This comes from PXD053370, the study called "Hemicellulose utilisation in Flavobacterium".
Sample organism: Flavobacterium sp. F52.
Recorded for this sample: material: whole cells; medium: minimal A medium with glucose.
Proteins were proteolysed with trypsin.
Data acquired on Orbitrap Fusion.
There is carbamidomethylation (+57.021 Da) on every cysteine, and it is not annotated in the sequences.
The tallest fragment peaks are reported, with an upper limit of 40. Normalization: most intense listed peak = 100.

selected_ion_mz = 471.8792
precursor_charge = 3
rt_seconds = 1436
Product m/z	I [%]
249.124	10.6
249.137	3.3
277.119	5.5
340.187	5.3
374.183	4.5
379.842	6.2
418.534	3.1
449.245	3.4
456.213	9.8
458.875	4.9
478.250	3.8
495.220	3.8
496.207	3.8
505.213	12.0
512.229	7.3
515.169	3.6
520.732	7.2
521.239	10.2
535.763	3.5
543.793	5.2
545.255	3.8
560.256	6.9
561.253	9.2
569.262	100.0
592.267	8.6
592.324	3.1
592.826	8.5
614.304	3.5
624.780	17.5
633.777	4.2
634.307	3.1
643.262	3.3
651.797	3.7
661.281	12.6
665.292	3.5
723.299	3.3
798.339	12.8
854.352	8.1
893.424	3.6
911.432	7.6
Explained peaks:
y5	661.281
y6 +H	798.339
y7 +L	911.432
y7(2+)	456.213
y8(2+) +E	520.732
y9(2+) +P	569.262
y9(3+)	379.842
y10(2+) +E	633.777
b2 +FE	277.119
y5-H2O	643.262
y7-H2O	893.424
y8-NH3(2+)	512.229
y9-H2O(2+)	560.256
y10-H2O(2+)	624.780
a2	249.124
int PEL	340.187
int ELHD	495.220
Peptide call: FEPELHDMMHK (confidence 0.99)
Mass error: -4.2 ppm